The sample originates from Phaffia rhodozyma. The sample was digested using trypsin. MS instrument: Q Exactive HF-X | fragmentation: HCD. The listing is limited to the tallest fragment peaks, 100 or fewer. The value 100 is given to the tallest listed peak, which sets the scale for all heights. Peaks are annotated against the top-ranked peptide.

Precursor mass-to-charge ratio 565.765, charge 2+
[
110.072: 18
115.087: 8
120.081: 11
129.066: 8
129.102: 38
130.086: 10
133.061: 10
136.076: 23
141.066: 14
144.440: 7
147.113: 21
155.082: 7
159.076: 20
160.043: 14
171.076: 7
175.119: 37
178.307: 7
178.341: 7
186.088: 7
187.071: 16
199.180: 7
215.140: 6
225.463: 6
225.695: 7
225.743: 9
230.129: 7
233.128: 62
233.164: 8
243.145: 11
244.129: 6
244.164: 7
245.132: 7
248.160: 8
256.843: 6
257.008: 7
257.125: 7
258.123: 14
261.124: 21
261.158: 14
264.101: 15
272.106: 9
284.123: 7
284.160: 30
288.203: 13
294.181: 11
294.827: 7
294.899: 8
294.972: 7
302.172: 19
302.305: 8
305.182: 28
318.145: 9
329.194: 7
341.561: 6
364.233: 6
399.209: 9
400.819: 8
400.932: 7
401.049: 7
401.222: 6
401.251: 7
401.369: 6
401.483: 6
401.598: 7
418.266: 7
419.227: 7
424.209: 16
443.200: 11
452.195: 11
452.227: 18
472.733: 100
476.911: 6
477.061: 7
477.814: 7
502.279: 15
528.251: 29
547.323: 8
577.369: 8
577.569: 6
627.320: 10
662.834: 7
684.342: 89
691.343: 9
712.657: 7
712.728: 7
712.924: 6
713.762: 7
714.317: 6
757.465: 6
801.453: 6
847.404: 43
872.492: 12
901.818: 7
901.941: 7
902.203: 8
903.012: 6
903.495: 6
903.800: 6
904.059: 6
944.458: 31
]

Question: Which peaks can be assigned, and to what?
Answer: 175.12 [y1], 399.21 [y3], 528.25 [y4], 627.32 [y5], 684.34 [y6], 847.40 [y7], 424.21 [y7++], 944.46 [y8], 472.73 [y8++], 187.07 [b2], 284.12 [b3], 159.08 [a2], 318.15 [int. PYG], 110.07 [imm H], 136.08 [imm Y]

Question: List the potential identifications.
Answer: GEPYGVESHR (99%)

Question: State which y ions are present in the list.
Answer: y1, y3, y4, y5, y6, y7 and y8.

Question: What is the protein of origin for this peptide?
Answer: Transcriptional coactivator p100 (A0A0F7SXJ9), residues 558 to 567.